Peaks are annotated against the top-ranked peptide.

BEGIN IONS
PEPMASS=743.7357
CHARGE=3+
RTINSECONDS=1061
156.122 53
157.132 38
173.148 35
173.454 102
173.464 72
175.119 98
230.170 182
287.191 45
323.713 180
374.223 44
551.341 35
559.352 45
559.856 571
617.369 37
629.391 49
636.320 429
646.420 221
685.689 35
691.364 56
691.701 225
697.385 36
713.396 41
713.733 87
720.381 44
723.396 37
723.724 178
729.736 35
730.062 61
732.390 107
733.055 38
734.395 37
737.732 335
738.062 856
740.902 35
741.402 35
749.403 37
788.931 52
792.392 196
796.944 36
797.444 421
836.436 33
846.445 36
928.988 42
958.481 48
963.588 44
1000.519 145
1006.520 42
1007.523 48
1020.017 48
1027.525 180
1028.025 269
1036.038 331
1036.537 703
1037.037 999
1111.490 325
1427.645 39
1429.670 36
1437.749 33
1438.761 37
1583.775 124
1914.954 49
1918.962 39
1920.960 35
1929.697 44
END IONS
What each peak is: 175.119 [y1] | 646.420 [y3] | 323.713 [y3++] | 559.856 [y5++] | 617.369 [y6++] | 697.385 [y7++] | 740.902 [y8++] | 797.444 [y9++] | 287.191 [b1] | 374.223 [b2] | 636.320 [b4] | 749.403 [b5] | 836.436 [b6] | 1111.490 [b8] | 1583.775 [b10] | 792.392 [b10++] | 629.391 [y3-NH3] | 551.341 [y5-NH3++] | 732.390 [y8-NH3++] | 788.931 [y9-NH3++] | 846.445 [y10-NH3++] | 737.732 [precursor-H2O+++] | 738.062 [precursor-NH3+++] | 230.170 [whole tag] | 741.402 [y8++ 13C]
Possible peptides:
1. [+229.1629]-GSFDISC[+57.0215]DK[+229.1629]DNK[+229.1629]R, 0.99
Mods: a TMT 6/10/11-plex tag on the N-terminus, carbamidomethylation on C7, a TMT 6/10/11-plex tag on K9 and a TMT 6/10/11-plex tag on K12
Precursor error: +1.1 ppm
Matched intensity: 50%
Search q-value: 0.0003
Source protein: Cathelicidin antimicrobial peptide (CAMP, P49913)
Location: 119-131
Observed mass: 2228.185 Da

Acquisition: Species sampled: Homo sapiens. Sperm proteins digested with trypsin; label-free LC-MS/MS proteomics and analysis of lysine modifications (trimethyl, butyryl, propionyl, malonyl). Conditions of this sample: material: sperm from semen; clinical group: normal. Protease: trypsin. Spectra were acquired by HCD fragmentation; the instrument was Orbitrap Fusion.